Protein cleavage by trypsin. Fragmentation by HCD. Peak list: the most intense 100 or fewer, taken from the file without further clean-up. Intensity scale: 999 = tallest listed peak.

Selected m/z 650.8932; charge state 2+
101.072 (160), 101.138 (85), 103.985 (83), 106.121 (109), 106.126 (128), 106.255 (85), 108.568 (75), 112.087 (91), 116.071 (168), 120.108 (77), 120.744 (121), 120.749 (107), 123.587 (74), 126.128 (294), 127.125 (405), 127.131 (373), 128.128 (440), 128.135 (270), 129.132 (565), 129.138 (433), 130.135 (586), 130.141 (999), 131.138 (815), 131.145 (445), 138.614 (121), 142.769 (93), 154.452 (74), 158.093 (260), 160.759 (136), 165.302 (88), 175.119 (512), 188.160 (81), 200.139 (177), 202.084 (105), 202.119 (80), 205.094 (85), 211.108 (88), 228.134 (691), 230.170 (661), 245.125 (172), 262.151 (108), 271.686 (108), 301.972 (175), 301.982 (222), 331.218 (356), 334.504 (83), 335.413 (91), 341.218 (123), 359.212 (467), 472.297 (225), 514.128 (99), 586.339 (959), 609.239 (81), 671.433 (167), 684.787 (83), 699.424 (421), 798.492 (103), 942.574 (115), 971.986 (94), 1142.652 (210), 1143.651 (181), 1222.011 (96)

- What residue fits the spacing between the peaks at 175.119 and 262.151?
  Gap of 87.032 observed, consistent with residue mass 87.032 for serine (S).

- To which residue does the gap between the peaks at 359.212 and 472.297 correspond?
  The step is 113.085; leucine or isoleucine (L/I) has residue mass 113.084 and matches it.

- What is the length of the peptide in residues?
  9 residues.

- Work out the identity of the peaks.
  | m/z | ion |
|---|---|
| 130.141 | tag reporter |
| 586.339 | b3 |
| 131.138 | tag reporter |
| 228.134 | int IN |
| 230.170 | cleaved tag |
| 130.135 | tag reporter |
| 129.132 | tag reporter |
| 175.119 | y1 |
| 359.212 | b1 |
| 131.145 | tag reporter |
| 128.128 | tag reporter |
| 129.138 | tag reporter |
| 699.424 | b4 |
| 127.125 | tag reporter |
| 127.131 | tag reporter |
| 331.218 | a1 |
| 126.128 | tag reporter |
| 128.135 | tag reporter |
| 158.093 | y1-NH3 |
| 472.297 | b2 |
| 200.139 | int IN-CO |
| 245.125 | y2-NH3 |
| 671.433 | a4 |
| 101.072 | Imm-Q |
| 341.218 | int INI |
| 942.574 | y8 |
| 262.151 | y2 |
| 798.492 | b5 |
| 112.087 | Imm-R-NH3 |

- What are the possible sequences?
  (+229.16)-EINIVQLSR (near certain)

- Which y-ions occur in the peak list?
  y1, y2 and y8.